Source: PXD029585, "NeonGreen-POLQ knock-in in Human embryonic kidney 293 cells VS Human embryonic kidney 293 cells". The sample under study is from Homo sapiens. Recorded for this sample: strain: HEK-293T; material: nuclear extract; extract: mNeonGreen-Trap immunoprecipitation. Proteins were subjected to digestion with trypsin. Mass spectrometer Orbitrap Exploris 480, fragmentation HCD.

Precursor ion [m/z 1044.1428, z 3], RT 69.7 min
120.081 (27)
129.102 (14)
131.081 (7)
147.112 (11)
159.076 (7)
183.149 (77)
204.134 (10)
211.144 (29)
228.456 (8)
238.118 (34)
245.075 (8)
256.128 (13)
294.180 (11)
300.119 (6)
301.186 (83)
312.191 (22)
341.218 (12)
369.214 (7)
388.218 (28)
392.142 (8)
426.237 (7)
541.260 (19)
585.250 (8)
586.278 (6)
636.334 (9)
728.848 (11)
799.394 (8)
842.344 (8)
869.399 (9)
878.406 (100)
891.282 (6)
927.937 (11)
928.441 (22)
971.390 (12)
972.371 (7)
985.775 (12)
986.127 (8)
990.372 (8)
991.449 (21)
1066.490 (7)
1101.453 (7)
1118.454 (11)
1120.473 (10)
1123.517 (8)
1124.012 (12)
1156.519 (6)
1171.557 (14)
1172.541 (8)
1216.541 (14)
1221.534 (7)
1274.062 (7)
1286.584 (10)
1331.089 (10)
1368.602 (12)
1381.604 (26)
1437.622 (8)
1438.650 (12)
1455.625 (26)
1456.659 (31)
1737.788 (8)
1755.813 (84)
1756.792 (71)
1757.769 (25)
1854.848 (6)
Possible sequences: {"ASPITNDGEDEFVPSDGLDKDEYTFSPGK": 0.99}
Mods: none
Molecular formula: C136H200N32O53
Theoretical neutral mass: 3129.3938 Da
Matched intensity: 75%
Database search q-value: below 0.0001
Source protein: DNA topoisomerase 2-beta (TOP2B, Q02880)
Residues: 1399-1427
Taxon: Homo sapiens
Annotated peaks:
878.406  y16^2
1755.813  y16
301.186  y3
183.149  int. PI-CO
238.118  b3-H2O
211.144  int. PI
388.218  y4
120.081  imm F
1381.604  y25^2
1455.625  b14-NH3
312.191  int. PIT
928.441  y8
991.449  y27^3
541.260  int. PITND
1216.541  y22^2
129.102  y1-H2O
1171.557  y10
256.128  b3
341.218  a4
1124.012  y20^2 M+1
728.848  y13^2
927.937  y17^2
294.180  int. PIT-H2O
147.112  y1
204.134  y2
1286.584  y11
1331.089  y24^2
636.334  y6
869.399  y16-H2O^2
799.394  y7
1737.788  y16-H2O
392.142  int. DEF
245.075  int. ED
585.250  int. PSDGLD
1123.517  y20^2
369.214  b4
159.076  b2
131.081  a2
1274.062  y23^2
426.237  int. PITN
1854.848  y17
300.119  int. PSD
586.278  y10^2